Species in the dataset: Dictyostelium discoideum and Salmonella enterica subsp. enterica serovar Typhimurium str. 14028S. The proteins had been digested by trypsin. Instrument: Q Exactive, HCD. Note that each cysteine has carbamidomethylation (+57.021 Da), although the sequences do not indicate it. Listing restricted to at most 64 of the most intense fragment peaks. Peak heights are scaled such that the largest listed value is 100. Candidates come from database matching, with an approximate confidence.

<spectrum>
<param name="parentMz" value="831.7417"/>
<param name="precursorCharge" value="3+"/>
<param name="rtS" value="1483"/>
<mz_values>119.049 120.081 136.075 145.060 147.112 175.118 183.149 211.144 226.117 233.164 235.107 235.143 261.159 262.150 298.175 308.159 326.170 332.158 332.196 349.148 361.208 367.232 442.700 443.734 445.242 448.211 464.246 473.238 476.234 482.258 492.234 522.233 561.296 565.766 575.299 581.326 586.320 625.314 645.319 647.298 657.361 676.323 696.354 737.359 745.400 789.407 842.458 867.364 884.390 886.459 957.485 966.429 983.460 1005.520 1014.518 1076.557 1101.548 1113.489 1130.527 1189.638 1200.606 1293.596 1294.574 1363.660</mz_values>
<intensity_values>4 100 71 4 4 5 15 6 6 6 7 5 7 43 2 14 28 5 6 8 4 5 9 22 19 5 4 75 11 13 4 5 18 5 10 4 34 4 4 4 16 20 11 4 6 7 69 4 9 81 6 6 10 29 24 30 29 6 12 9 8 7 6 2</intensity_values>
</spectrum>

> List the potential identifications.
YANLFQM[Oxidation]VFYVSGAPIDLADSR
Conf.: very strong, 99%

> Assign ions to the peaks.
- 120.081: F immonium
- 136.075: Y immonium
- 145.060: internal SG
- 175.118: y1
- 183.149: internal PI-CO
- 211.144: internal PI
- 226.117: internal GAP
- 233.164: internal LF-CO
- 235.107: b2
- 261.159: internal LF
- 262.150: y2
- 326.170: internal PID
- 349.148: b3
- 443.734: y8++
- 448.211: y4
- 522.233: internal FQM[Oxidation]V
- 561.296: y5
- 625.314: internal PIDLAD
- 676.323: y6
- 737.359: b6
- 789.407: y7
- 867.364: b7-NH3
- 884.390: b7
- 886.459: y8
- 966.429: b8-NH3
- 983.460: b8
- 1014.518: y10
- 1101.548: y11
- 1130.527: b9
- 1200.606: y12
- 1293.596: b10

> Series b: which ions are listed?
b2, b3, b6, b7, b8, b9 and b10.

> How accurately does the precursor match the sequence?
-0.5 ppm, based on a calculated m/z of 831.7421.

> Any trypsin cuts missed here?
No site was missed.